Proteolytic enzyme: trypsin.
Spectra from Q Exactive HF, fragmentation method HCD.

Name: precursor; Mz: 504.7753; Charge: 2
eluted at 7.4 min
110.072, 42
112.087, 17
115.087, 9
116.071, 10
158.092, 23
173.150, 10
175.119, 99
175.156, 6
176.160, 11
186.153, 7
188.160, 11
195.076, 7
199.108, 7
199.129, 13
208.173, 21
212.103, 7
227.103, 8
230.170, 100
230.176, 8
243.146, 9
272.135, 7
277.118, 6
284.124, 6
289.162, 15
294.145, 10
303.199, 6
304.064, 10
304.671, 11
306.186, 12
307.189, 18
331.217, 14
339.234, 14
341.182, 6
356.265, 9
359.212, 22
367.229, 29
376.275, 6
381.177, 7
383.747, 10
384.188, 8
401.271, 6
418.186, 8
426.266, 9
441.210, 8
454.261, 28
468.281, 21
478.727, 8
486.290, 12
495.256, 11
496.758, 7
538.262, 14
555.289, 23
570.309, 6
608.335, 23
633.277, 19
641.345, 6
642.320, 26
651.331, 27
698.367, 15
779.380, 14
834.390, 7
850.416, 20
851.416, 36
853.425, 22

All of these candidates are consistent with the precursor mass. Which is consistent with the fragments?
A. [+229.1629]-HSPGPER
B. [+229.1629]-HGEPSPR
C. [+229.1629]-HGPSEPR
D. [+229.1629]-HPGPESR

A = [+229.1629]-HSPGPER.

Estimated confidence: probable
Fragment assignments:
y(1): 175.119
y(5): 555.289
y(6): 642.320
b(1): 367.229
b(2): 454.261
b(4): 608.335
b(4)(2+): 304.671
y(1)-NH3: 158.092
y(3)-NH3: 384.188
y(4)-NH3: 441.210
y(5)-NH3: 538.262
a(1): 339.234
a(2): 426.266
GPE internal: 284.124
PGPE internal: 381.177
imm. H: 110.072
imm. R-NH3: 112.087
intact tag: 230.170